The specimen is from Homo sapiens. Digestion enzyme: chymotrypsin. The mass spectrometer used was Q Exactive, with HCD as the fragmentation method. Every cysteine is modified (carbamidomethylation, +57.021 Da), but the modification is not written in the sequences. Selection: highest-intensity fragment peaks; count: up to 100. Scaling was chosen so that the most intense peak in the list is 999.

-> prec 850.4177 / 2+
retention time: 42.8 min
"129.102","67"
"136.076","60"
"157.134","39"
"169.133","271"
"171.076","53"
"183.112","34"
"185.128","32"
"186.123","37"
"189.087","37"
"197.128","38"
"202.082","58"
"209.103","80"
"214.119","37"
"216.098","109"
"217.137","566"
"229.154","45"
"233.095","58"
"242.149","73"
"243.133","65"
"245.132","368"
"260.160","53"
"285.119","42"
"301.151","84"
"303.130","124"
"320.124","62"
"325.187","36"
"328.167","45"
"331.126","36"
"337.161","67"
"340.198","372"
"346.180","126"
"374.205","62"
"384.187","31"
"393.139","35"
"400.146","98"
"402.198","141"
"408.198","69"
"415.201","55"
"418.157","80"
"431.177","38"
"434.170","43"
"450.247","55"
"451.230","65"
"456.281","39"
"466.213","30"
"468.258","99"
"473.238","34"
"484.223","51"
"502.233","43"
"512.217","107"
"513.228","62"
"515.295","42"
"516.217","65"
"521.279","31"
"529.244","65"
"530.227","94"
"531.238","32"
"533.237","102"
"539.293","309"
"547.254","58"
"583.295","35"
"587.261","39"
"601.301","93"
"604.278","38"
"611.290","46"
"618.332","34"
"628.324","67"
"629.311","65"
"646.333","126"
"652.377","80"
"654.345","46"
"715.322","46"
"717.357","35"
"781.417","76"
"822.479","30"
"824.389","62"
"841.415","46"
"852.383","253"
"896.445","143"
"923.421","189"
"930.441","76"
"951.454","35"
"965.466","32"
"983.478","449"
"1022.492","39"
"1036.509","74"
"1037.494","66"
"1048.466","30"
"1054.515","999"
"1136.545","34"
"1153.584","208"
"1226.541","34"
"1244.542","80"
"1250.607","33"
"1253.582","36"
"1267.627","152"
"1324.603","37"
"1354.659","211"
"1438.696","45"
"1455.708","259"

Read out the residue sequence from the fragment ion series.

The precursor's neutral mass is 1698.821 Da, given m/z 850.4177 and charge 2+.

Stepping through the y ions from the C-terminus, beginning from water plus a proton (19.018):
y? 340.198: +321.180 = an unassigned stretch
y? 468.258: +128.060 = Q
y? 539.293: +71.035 = A
y? 652.377: +113.084 = L/I
y? 781.417: +129.040 = E
y? 896.445: +115.028 = D
y? 983.478: +87.033 = S
y? 1054.515: +71.037 = A
y? 1153.584: +99.069 = V
y? 1267.627: +114.043 = N
y? 1354.659: +87.032 = S
y? 1455.708: +101.049 = T
From the last y ion to the whole peptide (MH+): 244.12 = possibly F + P, or L/I + M

b-ion series, N-terminus onward, starting at 1.007 (a proton):
b2 245.132: +244.125 = possibly F + P, or L/I + M
b3 346.180: +101.048 = T
b5 547.254: +201.074 = possibly N + S
b7 717.357: +170.103 = possibly A + V, or G + L/I
b? 1048.466: +331.109 = an unassigned stretch

What the steps support is [gap 244.125]TSNVASDELAQ[gap 321.180]; they leave the rest open. Any L could be I.

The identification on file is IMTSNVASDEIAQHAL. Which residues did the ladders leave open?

244.125 = IM (calculated 244.125)
321.180 = HAL (calculated 321.180)
Whole peptide: calculated 1698.825 Da, measured 1698.821.

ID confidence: 99%
Marked peaks: {"y3+": 340.198, "y4+": 468.258, "y5+": 539.293, "y6+": 652.377, "y7+": 781.417, "y8+": 896.445, "y9+": 983.478, "y10+": 1054.515, "y11+": 1153.584, "y12+": 1267.627, "y13+": 1354.659, "y14+": 1455.708, "b2+": 245.132, "b3+": 346.180, "b5+": 547.254, "b7+": 717.357, "b10+": 1048.466, "y2-H2O+": 185.128, "y4-H2O+": 450.247, "y4-NH3+": 451.230, "y9-H2O+": 965.466, "y10-H2O+": 1036.509, "y10-NH3+": 1037.494, "y12-NH3+": 1250.607, "b3-H2O+": 328.167, "b4-H2O+": 415.201, "b5-H2O+": 529.244, "b5-NH3+": 530.227, "a2+": 217.137, "precursor-H2O++": 841.415, "int. TS-H2O": 171.076, "int. NV-CO": 186.123, "int. TS": 189.087, "int. SN": 202.082, "int. HA": 209.103, "int. NV": 214.119, "int. MT": 233.095, "int. EI": 243.133, "int. TSN-H2O": 285.119, "int. SNV": 301.151, "int. TSN": 303.130, "int. MTS": 320.124, "int. AQH": 337.161, "int. TSNV": 402.198, "int. AQHA": 408.198, "int. MTSN": 434.170}